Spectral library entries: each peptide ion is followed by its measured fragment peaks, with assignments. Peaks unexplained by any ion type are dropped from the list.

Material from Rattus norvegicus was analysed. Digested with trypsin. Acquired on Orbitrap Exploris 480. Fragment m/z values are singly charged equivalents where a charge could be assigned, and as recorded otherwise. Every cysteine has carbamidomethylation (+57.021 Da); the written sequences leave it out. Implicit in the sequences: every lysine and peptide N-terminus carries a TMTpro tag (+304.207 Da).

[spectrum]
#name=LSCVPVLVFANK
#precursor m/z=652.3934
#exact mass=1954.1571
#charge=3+
m/z  RA  ion
120.081  34  F immonium
169.133  17  internal VP-CO
197.128  15  internal VP
213.160  8  internal VL
305.214  14  cleaved tag
310.212  13  internal PVL
418.297  7  b1
451.320  24  y1
565.362  30  y2
636.400  16  y3
665.362  9  b3
764.429  100  b4
783.470  21  y4
960.553  25  b6
How sure: 99%

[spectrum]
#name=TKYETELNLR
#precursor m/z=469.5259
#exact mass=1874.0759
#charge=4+
m/z  RA  ion
136.075  88  Y immonium
175.118  16  y1
305.214  25  cleaved tag
385.219  6  y3-NH3
402.245  25  y3
406.261  7  b1
410.779  4  b2-H2O^2
515.329  39  y4
626.357  5  y5-H2O
644.371  21  y5
680.883  2  b6^2
745.419  21  y6
810.567  25  a2
838.562  100  b2
856.450  6  y7-H2O
874.460  4  y7
1001.624  35  b3
1102.672  7  a4
1130.667  33  b4
1213.703  8  b5-H2O
How sure: 99%

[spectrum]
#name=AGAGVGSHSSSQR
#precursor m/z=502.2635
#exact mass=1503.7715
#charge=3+
m/z  RA  ion
110.071  82  H immonium
175.119  16  y1
197.103  6  internal SH-CO
225.097  9  internal SH
286.151  3  y2-NH3
305.213  3  cleaved tag
348.256  5  a1
376.250  6  b1
433.272  21  b2
476.313  5  a3
477.241  15  y4
504.309  22  b3
546.263  4  y5-H2O
561.330  98  b4
564.272  100  y5
632.403  8  a5
660.398  16  b5
683.320  13  y6-H2O
701.331  53  y6
717.421  18  b6
786.444  8  b7-H2O
788.362  8  y7
804.452  15  b7
845.384  50  y8
1001.473  9  y10
1129.529  16  y12
1504.777  24  parent
How sure: 99%

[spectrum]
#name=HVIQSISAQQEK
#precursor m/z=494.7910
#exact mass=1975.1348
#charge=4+
m/z  RA  ion
159.076  8  internal SA
173.128  2  internal SI-CO
183.112  4  internal SI-H2O
198.087  4  internal QS-H2O
200.102  7  internal AQ
201.123  2  internal SI
216.097  5  internal QS
221.640  12  b1^2
226.163  4  y1^2
242.149  6  internal IQ
281.679  5  y2-H2O^2
305.214  9  cleaved tag
414.278  6  a1
426.255  47  b5-H2O^2
435.261  32  b5^2
442.272  47  b1
451.319  81  y1
497.775  2  y6^2
513.344  4  a2
541.340  85  b2
562.352  13  y2-H2O
580.361  41  y2
626.429  16  a3
654.424  70  b3
691.393  15  y3-NH3
708.419  13  y3
782.482  100  b4
851.504  4  b5-H2O
869.509  3  b5
964.587  10  b6-H2O
1051.620  67  b7-H2O
How sure: 99%